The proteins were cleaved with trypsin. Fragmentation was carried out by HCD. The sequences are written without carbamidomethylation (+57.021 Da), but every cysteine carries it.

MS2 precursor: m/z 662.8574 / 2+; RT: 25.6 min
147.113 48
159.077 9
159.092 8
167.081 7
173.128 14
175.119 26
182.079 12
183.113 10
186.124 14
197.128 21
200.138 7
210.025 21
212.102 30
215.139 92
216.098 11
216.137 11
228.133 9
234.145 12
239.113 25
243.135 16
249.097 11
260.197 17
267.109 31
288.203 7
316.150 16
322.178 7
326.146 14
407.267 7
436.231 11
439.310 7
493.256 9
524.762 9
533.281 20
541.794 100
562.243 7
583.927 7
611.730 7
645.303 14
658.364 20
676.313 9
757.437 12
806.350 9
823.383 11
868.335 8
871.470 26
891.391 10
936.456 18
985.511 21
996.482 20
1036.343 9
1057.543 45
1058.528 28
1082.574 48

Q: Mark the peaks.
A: y1 +K = 147.113, y2 +L = 260.197, y3 +F = 407.267, y5 +NH = 658.364, y6 +V = 757.437, y7 +N = 871.470, y8 +N = 985.511, y8++ = 493.256, y9 +P = 1082.574, y9++ = 541.794, b2 +EL = 243.135, y9-NH3++ = 533.281, b3-H2O = 322.178, a2 = 215.139, internal PN = 212.102, internal PNN = 326.146, internal PNNVNH = 676.313

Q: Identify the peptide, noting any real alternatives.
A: ELPNNVNHFLK
ID confidence: very high

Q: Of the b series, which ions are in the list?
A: b2.